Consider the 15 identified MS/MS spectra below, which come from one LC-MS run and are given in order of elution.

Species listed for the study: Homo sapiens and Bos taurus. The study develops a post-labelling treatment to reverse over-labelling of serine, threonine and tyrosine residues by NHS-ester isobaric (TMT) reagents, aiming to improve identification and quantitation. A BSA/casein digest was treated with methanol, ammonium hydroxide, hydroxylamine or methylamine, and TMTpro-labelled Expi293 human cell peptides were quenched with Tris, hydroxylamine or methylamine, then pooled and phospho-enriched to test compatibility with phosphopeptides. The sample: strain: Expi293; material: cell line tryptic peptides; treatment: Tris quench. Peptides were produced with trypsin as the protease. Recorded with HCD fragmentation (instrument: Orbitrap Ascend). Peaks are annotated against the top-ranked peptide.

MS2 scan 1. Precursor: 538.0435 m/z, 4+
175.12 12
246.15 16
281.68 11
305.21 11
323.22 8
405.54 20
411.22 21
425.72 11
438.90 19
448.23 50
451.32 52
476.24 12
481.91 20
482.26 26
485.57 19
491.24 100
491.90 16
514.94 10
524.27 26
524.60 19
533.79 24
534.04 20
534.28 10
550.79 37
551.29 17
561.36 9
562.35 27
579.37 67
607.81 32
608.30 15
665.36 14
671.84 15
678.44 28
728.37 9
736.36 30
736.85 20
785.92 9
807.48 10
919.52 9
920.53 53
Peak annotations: y2-NH3^2+ at 281.68 | b7^3+ at 405.54 | b4^2+ at 425.72 | b8^3+ at 448.23 | y1 at 451.32 | b5^2+ at 482.26 | b9^3+ at 491.24 | b10^3+ at 524.27 | precursor-NH3^4+ at 533.79 | precursor-NH3^4+ isotope at 534.04 | b6^2+ at 550.79 | y2-H2O at 561.36 | y2-NH3 at 562.35 | y2 at 579.37 | b7^2+ at 607.81 | b8^2+ at 671.84 | y3 at 678.44 | b9^2+ at 736.36 | y4 at 807.48
Call: (tmtpro)-RMEELHNQEVQK(tmtpro), probability 99%
Precursor mass error: -7.3 ppm; Observed mass: 2148.145 Da

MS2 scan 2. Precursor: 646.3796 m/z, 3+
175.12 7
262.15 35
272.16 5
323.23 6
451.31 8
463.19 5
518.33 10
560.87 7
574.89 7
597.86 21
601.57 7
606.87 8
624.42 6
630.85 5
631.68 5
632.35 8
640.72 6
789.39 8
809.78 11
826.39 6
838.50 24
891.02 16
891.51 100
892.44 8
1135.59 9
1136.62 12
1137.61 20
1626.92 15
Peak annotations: y1 at 175.12 | y2 at 262.15 | b5^2+ at 574.89 | b6^2+ at 624.42 | y8 at 789.39 | b11^2+ at 838.50
Call: (tmtpro)-GK(tmtpro)QLIVANAGDSR, probability 90%
Precursor mass error: -9.4 ppm; Observed mass: 1936.117 Da

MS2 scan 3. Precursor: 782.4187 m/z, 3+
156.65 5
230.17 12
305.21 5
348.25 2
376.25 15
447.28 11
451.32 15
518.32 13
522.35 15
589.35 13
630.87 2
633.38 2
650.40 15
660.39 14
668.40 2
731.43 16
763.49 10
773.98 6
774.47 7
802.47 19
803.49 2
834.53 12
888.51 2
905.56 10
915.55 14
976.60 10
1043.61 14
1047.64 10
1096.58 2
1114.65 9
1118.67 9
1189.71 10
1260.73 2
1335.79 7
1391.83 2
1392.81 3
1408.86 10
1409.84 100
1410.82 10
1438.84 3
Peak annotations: whole tag at 305.21 | a1 at 348.25 | b1 at 376.25 | b2 at 447.28 | b3 at 518.32 | b4 at 589.35 | b5 at 660.39 | b6 at 731.43 | a7 at 774.47 | b7 at 802.47
Call: (tmtpro)-AAAAAAAAAATRETWRAASPR, probability 90%
Precursor mass error: -14.6 ppm; Protein match: SRR1 domain containing (SRRD, E1BFS3); Residues: 1-21; Observed mass: 2344.234 Da

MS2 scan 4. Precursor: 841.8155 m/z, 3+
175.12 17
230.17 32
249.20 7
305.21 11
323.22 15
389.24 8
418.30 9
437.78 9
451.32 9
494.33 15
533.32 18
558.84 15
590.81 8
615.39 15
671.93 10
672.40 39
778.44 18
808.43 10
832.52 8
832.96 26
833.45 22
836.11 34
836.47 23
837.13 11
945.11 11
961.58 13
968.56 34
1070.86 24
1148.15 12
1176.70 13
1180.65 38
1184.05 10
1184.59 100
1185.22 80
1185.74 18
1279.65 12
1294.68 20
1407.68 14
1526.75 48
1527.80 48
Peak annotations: y1 at 175.12 | whole tag at 305.21 | b3^2+ at 494.33 | y10^2+ at 590.81 | b5^2+ at 615.39 | b8^2+ at 778.44 | y8 at 968.56 | y10 at 1180.65 | y11 at 1294.68
Call: (tmtpro)-K(tmtpro)HLEINPDHSIIETLR, probability 90%
Precursor mass error: -8.7 ppm; Observed mass: 2522.425 Da

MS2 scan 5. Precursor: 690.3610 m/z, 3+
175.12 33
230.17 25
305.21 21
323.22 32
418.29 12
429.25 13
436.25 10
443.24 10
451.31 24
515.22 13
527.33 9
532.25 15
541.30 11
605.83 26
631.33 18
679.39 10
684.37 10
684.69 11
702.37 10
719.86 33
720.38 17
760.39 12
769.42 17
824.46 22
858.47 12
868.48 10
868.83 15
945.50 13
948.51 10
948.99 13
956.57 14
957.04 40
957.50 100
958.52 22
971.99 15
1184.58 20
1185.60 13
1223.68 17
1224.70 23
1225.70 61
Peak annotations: y1 at 175.12 | whole tag at 305.21 | b4^2+ at 443.24 | y4-NH3 at 515.22 | y4 at 532.25 | b6^2+ at 541.30 | b7^2+ at 605.83 | y5 at 631.33 | precursor-H2O^3+ at 684.37 | precursor-NH3^3+ at 684.69 | b10^2+ at 769.42 | y10 at 1184.58
Call: (tmtpro)-RYNFPVEVEVPMER, probability 90%
Precursor mass error: -6.0 ppm; Protein match: DNA-dependent protein kinase catalytic subunit (PRKDC, P78527); Residues: 1987-2000; Observed mass: 2068.061 Da

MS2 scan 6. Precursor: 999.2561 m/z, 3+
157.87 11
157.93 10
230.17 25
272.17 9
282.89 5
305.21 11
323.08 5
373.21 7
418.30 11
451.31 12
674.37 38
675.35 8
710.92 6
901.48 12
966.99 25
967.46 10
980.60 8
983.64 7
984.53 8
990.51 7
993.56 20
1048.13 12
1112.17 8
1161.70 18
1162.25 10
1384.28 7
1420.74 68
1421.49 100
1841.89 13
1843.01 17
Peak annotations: y2 at 272.17 | whole tag at 305.21 | y3 at 373.21 | b1 at 418.30 | y6 at 674.37 | b7^2+ at 710.92 | y8 at 901.48 | b9^2+ at 983.64 | b10^2+ at 1048.13 | b11^2+ at 1112.17 | b12^2+ at 1161.70
Call: (tmtpro)-LK(tmtpro)NQVTQLK(tmtpro)EQVPGFTPR, probability 90%
Precursor mass error: -11.2 ppm; Protein match: C-1-tetrahydrofolate synthase, cytoplasmic (MTHFD1, P11586); Residues: 20-37; Observed mass: 2994.746 Da

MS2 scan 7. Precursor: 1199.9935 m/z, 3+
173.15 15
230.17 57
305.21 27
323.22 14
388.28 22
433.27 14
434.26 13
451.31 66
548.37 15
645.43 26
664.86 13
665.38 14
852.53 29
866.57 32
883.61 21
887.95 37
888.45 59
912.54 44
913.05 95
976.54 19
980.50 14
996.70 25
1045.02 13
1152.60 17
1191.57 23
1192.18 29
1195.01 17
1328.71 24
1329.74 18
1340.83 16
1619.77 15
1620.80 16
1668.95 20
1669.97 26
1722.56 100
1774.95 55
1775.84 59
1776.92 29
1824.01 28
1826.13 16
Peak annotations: whole tag at 305.21 | b1 at 434.26 | y1 at 451.31 | b6^2+ at 664.86 | b2 at 866.57 | y2 at 883.61 | b10^2+ at 887.95 | b10^2+ isotope at 888.45 | y11^2+ at 912.54 | y3 at 996.70 | b6 at 1328.71 | y6 at 1340.83
Call: (tmtpro)-EK(tmtpro)PSYDTETDPSEGLMNVLK(tmtpro)K(tmtpro), probability 90%
Precursor mass error: -4.6 ppm; Observed mass: 3596.959 Da

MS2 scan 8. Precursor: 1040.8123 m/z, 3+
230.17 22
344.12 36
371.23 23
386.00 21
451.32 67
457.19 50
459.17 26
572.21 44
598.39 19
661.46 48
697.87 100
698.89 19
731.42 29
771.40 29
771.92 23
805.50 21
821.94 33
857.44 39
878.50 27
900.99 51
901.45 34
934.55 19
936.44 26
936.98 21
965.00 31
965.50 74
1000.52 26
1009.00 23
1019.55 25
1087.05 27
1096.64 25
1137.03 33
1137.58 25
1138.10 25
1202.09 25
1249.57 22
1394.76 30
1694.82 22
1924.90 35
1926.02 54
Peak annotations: y1 at 451.32 | b4 at 457.19 | b5 at 572.21 | y9^2+ at 697.87 | y11^2+ at 821.94 | y12^2+ at 857.44 | y13^2+ at 900.99 | y15^2+ at 965.00 | y16^2+ at 1000.52 | y9 at 1394.76
Call: (ac)-ADDLDFETGDAGASATFPMQC(cam)SALRK(tmtpro), probability 90%
Precursor mass error: -11.2 ppm; Observed mass: 3119.415 Da

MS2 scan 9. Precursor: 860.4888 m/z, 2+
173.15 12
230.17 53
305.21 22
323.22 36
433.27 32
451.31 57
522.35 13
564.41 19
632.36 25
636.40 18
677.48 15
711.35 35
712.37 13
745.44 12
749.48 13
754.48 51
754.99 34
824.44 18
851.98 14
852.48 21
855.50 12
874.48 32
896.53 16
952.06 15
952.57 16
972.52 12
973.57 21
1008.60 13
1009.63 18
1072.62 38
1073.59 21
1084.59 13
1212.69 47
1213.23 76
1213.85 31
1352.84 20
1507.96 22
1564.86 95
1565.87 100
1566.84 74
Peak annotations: whole tag at 305.21 | b2 at 433.27 | y1 at 451.31 | y2 at 522.35 | y3 at 636.40 | b4 at 711.35 | y4 at 749.48 | b5 at 824.44 | precursor-NH3^2+ at 851.98 | precursor-NH3^2+ isotope at 852.48 | y5 at 896.53 | y6 at 1009.63 | b7 at 1084.59
Call: (tmtpro)-GAYDIFLNAK(tmtpro), probability 99%
Precursor mass error: -12.9 ppm; Protein match: Leucine-rich PPR motif-containing protein, mitochondrial (LRPPRC, P42704); Residues: 1050-1059; Observed mass: 1718.963 Da

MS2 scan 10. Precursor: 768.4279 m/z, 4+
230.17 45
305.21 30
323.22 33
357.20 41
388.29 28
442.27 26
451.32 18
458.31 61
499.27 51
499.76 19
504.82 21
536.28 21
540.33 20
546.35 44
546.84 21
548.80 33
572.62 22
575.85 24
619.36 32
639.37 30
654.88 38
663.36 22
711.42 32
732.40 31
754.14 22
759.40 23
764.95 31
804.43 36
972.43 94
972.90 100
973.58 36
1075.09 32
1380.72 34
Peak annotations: whole tag at 305.21 | y1 at 451.32 | b4^2+ at 504.82 | y6^2+ at 546.35 | b6^2+ at 575.85 | b7^2+ at 619.36 | y8^2+ at 639.37 | y10^2+ at 732.40
Call: (tmtpro)-K(tmtpro)AEAAASALADADADLEERLK(tmtpro), probability 90%
Precursor mass error: -9.9 ppm; Protein match: Charged multivesicular body protein 2a (CHMP2A, O43633); Residues: 197-217; Observed mass: 3069.682 Da

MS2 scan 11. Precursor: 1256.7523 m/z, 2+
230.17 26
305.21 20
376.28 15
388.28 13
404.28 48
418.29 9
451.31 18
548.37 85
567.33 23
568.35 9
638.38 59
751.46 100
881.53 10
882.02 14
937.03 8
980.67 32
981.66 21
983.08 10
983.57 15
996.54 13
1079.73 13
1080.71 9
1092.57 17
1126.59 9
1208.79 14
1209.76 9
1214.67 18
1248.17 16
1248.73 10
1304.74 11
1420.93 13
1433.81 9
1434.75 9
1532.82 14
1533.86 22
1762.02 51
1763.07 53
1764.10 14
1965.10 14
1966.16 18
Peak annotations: whole tag at 305.21 | a1 at 376.28 | b1 at 404.28 | y1 at 451.31 | y2 at 548.37 | b2 at 567.33 | b3 at 638.38 | b4 at 751.46 | y10^2+ at 881.53 | y10^2+ isotope at 882.02 | y3 at 980.67 | b12^2+ at 983.08 | y4 at 1079.73 | b7 at 1092.57 | y5 at 1208.79 | b9 at 1304.74 | y7 at 1420.93 | b10 at 1433.81 | b11 at 1532.82 | y10 at 1762.02 | b12 at 1965.10
Call: (tmtpro)-VYALPEDLVEVK(tmtpro)PK(tmtpro), probability 99%
Precursor mass error: -9.3 ppm; Observed mass: 2511.490 Da

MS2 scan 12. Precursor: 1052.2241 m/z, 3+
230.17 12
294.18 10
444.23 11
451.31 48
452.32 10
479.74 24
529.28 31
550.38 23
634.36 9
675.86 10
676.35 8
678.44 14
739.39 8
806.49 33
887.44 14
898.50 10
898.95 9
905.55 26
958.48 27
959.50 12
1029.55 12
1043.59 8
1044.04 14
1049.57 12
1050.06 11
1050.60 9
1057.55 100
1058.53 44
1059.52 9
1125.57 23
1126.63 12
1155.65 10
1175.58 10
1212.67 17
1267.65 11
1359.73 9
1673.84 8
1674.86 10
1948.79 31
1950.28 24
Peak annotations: b5^2+ at 444.23 | y1 at 451.31 | b6^2+ at 479.74 | b7^2+ at 529.28 | y2 at 550.38 | b9^2+ at 634.36 | b10-H2O^2+ at 675.86 | b10-NH3^2+ at 676.35 | y3 at 678.44 | y4 at 806.49 | b5 at 887.44 | b14^2+ at 898.50 | y5 at 905.55 | b6 at 958.48 | b17^2+ at 1044.04 | y16^2+ at 1049.57 | b7 at 1057.55 | b18^2+ at 1125.57 | y8 at 1212.67 | y9 at 1359.73 | y12 at 1673.84
Call: (tmtpro)-THTQDAVPLTLGQEFSGYVQQVK(tmtpro), probability 99%
Precursor mass error: -14.3 ppm; Observed mass: 3153.650 Da

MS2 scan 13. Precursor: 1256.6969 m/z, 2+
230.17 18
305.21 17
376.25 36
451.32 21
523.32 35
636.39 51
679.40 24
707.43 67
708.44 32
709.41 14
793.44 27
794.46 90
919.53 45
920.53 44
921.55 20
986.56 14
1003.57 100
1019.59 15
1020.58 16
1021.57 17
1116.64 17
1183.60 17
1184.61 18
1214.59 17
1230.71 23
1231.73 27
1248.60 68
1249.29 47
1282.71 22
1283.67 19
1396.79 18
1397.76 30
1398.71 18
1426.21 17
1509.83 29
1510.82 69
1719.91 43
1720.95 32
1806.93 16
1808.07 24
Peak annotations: b1 at 376.25 | y1 at 451.32 | b2 at 523.32 | b3 at 636.39 | y4 at 679.40 | b4 at 707.43 | y5 at 793.44 | b5 at 794.46 | y7-NH3 at 986.56 | y7 at 1003.57 | b7 at 1020.58 | y9 at 1230.71 | b9 at 1282.71 | b11 at 1509.83
Call: (tmtpro)-AFLASPEYVNLPINGNGK(tmtpro), probability 99%
Precursor mass error: -7.6 ppm; Protein match: Glutathione S-transferase P (GSTP1, P09211); Residues: 192-209; Observed mass: 2511.379 Da

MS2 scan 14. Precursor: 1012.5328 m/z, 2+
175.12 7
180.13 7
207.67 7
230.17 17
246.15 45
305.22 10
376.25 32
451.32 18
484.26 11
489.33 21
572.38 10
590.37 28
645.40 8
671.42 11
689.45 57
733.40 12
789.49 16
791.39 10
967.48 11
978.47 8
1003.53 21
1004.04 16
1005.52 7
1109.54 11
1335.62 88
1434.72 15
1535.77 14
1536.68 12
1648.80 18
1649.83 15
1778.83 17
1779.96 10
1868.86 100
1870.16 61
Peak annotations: y1 at 175.12 | y2 at 246.15 | b1 at 376.25 | b2 at 489.33 | b3-H2O at 572.38 | b3 at 590.37 | b4 at 689.45 | precursor-H2O^2+ at 1003.53 | precursor-NH3^2+ at 1004.04 | y9 at 1109.54 | y11 at 1335.62 | y12 at 1434.72 | y13 at 1535.77
Call: (tmtpro)-ALTVPELTQQMFDAR, probability 99%
Precursor mass error: -11.0 ppm; Protein match: Tubulin beta-6 chain (TUBB6, Q9BUF5); Residues: 283-297; Observed mass: 2023.051 Da

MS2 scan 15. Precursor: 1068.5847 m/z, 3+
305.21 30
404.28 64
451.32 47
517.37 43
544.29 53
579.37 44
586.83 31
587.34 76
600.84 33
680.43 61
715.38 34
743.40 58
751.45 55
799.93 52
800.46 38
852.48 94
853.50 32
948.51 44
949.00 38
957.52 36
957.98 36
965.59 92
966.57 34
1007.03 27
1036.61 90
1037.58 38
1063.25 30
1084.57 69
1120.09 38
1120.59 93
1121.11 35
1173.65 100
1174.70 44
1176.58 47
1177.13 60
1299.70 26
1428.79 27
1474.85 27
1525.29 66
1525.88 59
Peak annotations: whole tag at 305.21 | b1 at 404.28 | y1 at 451.32 | b2 at 517.37 | b7^2+ at 544.29 | y2 at 579.37 | y8^2+ at 587.34 | b8^2+ at 600.84 | y3 at 680.43 | b11^2+ at 743.40 | y4 at 751.45 | b12^2+ at 799.93 | b15-H2O^2+ at 957.52 | b15-NH3^2+ at 957.98 | y6 at 965.59 | b16-H2O^2+ at 1007.03 | y7 at 1036.61 | b17^2+ at 1084.57 | b18^2+ at 1120.09 | b18^2+ isotope at 1120.59 | b10 at 1428.79 | y11 at 1474.85
Call: (tmtpro)-VIHDNFGIVEGLMTTVHAITATQK(tmtpro), probability 99%
Precursor mass error: -10.8 ppm; Protein match: Glyceraldehyde-3-phosphate dehydrogenase (GAPDH, P04406); Residues: 163-186; Observed mass: 3202.732 Da